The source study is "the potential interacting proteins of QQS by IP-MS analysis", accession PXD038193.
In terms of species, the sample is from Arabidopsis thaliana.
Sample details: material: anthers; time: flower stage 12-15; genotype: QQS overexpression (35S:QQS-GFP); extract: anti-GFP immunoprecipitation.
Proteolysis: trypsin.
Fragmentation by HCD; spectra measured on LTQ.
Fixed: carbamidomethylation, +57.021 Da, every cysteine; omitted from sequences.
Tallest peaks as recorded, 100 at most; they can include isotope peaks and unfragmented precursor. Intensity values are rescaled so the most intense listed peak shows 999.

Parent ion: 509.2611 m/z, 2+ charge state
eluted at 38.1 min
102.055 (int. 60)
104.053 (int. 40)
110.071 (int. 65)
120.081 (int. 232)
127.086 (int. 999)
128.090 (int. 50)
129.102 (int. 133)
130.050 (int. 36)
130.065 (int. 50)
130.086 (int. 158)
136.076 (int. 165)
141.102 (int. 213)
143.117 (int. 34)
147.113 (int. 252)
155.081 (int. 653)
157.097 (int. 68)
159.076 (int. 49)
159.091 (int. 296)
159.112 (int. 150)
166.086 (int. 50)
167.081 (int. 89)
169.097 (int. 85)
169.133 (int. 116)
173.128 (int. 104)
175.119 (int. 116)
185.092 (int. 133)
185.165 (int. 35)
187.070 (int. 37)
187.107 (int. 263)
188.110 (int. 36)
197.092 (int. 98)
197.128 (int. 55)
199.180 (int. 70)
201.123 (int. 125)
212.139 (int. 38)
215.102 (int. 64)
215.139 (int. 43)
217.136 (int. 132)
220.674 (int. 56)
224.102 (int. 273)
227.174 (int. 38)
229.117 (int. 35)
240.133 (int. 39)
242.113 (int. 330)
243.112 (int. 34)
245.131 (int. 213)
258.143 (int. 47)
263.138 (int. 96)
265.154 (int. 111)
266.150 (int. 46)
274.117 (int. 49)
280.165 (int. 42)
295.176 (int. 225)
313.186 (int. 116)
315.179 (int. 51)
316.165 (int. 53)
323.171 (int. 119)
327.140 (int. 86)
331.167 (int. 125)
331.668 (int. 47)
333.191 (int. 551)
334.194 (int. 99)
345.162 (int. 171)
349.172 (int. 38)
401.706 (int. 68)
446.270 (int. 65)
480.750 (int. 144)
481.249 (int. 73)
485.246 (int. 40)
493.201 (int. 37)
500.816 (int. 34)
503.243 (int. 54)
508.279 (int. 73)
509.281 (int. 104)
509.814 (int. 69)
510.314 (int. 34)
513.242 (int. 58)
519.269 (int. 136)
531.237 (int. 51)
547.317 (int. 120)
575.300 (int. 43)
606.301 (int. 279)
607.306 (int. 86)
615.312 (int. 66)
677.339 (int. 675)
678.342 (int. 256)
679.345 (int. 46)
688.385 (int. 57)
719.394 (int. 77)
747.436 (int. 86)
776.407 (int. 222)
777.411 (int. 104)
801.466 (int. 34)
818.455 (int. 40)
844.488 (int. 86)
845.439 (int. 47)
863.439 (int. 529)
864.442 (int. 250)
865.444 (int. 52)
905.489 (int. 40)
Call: GPSVASWWK
Estimated probability: 0.99
Chemical formula: C49H68N12O12
Theoretical neutral mass: 1016.5080 Da
Neutral mass: 1016.508 Da
Explained peaks:
- 147.11: y1
- 333.19: y2
- 519.27: y3
- 606.30: y4
- 677.34: y5
- 776.41: y6
- 863.44: y7
- 480.75: y8^2
- 155.08: b2
- 242.11: b3
- 129.10: y1-18
- 130.09: y1-17
- 315.18: y2-18
- 316.17: y2-17
- 224.10: b3-18
- 323.17: b4-18
- 127.09: a2
- 157.10: int(PS-28)
- 159.08: int(AS)
- 159.11: int(SV-28)
- 167.08: int(PS-18)
- 169.10: int(SV-18)
- 185.09: int(PS)
- 187.11: int(SV)
- 240.13: int(SVA-18)
- 258.14: int(SVA)
- 274.12: int(SW)
- 531.24: int(ASWW)
- 159.09: immonium W
- 128.09: a2 M+1
- 188.11: int(SV) M+1
- 334.19: y2 M+1
- 481.25: y8^2 M+1
- 607.31: y4 M+1
- 678.34: y5 M+1
- 679.35: y5 M+2
- 777.41: y6 M+1
- 864.44: y7 M+1
- 865.44: y7 M+2